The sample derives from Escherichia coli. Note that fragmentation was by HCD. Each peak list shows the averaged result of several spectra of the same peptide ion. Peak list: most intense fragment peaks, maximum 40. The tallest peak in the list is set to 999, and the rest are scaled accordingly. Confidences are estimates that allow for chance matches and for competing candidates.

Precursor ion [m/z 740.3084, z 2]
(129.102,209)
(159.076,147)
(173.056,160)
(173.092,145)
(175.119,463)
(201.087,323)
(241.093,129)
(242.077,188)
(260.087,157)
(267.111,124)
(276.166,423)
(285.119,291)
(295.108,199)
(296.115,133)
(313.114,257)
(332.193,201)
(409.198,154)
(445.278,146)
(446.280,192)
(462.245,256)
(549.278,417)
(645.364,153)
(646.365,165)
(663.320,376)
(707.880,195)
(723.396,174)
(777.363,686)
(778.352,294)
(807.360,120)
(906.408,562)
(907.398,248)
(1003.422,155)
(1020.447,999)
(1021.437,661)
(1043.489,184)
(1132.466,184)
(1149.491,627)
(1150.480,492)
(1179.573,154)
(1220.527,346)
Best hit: GN[+0.9840]SAENENNSWTR
Estimated probability: 0.99
Mods: deamidation on N2 | Elemental formula: C58H86N20O26 | Monoisotopic mass: 1478.6022 Da | Explained intensity: 72% | From protein: Outer membrane porin C (ompC, P06996) | Taxon: Escherichia coli | Order not shown by the fragments: G1-N2
Fragment assignments: 159.076 internal SA, 173.056 b2, 173.092 internal AE-CO, 175.119 y1, 201.087 internal AE, 242.077 b3-H2O, 260.087 b3, 276.166 y2, 313.114 b4-H2O, 462.245 y3, 549.278 y4, 663.320 y5, 777.363 y6, 906.408 y7, 907.398 y7 M+1, 1003.422 y8-NH3, 1020.447 y8, 1021.437 y8 M+1, 1132.466 y9-NH3, 1149.491 y9, 1150.480 y9 M+1, 1220.527 y10